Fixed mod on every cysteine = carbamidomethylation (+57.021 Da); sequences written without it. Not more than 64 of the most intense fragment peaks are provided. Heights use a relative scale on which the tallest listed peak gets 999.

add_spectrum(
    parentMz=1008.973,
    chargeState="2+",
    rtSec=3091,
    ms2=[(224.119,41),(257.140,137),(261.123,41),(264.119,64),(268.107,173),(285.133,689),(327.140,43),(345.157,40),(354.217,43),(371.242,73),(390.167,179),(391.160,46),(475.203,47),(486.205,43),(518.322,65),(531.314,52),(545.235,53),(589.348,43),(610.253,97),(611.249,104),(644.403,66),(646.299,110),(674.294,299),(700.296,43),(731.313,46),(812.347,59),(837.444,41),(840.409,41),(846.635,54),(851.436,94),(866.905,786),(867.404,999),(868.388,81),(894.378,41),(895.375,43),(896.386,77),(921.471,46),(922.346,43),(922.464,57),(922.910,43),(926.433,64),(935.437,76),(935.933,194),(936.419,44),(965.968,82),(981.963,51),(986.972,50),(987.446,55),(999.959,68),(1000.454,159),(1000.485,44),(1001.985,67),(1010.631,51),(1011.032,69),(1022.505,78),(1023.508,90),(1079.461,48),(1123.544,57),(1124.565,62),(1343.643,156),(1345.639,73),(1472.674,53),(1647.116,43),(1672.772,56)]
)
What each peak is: a2 = 257.14; internal PY = 261.12; b2 = 285.13; y3-17 = 354.22; y3 = 371.24; internal PYE = 390.17; y5 = 589.35; internal PYEGY = 610.25; a5 = 646.30; b5 = 674.29; b6 = 731.31; y15(2+) = 866.91; y15(2+) iso1 = 867.40; b7 = 894.38; b7 iso1 = 895.38; y8 = 921.47; y16-18(2+) = 926.43; y16(2+) = 935.44; prec-18(2+) = 999.96; prec-17(2+) = 1000.45; y9 = 1022.51; y9 iso1 = 1023.51; y10 = 1123.54; y12 = 1343.64; y13 = 1472.67
Suggested sequence: FHPYEGYTTATCAFPVR
Match confidence: almost certain
Modified residues: only the fixed ones
Elemental formula: C93H129N23O26S
Intensity explained: 65%
Bonds covered: 10 of 16
Stretches of unproven order: P3-Y4, A10-C12, A13-F14, P15-R17

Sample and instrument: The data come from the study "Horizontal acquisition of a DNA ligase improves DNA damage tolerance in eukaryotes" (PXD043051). Material from Adineta vaga was analysed. Sample conditions: material: whole animal soluble protein extract. The peptides result from digestion with trypsin. Instrument: timsTOF Pro.